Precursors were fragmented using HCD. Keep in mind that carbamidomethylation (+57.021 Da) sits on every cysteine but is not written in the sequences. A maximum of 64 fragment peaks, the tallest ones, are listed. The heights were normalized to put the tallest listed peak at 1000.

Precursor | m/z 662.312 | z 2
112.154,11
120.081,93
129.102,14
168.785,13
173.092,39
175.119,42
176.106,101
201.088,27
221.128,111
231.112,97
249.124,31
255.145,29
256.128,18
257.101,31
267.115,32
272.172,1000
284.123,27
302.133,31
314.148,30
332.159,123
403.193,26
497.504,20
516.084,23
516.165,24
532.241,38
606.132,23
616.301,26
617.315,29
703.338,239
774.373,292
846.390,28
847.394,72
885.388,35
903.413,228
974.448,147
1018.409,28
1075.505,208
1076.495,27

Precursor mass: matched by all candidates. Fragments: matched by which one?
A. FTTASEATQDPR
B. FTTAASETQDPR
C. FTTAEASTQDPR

Answer: C, FTTAEASTQDPR. b and y ions matched in the spectrum: 7 for A, 7 for B and 9 for C.

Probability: 99%
Peak assignments: 120.081 immonium F | 173.092 TA internal | 175.119 y1 | 201.088 AE internal | 221.128 a2 | 231.112 b2-H2O | 249.124 b2 | 255.145 y2-NH3 | 272.172 y2 | 284.123 TAE-H2O internal | 302.133 TAE internal | 332.159 b3-H2O | 403.193 b4-H2O | 532.241 b5-H2O | 616.301 y5 | 703.338 y6 | 774.373 y7 | 903.413 y8 | 974.448 y9 | 1075.505 y10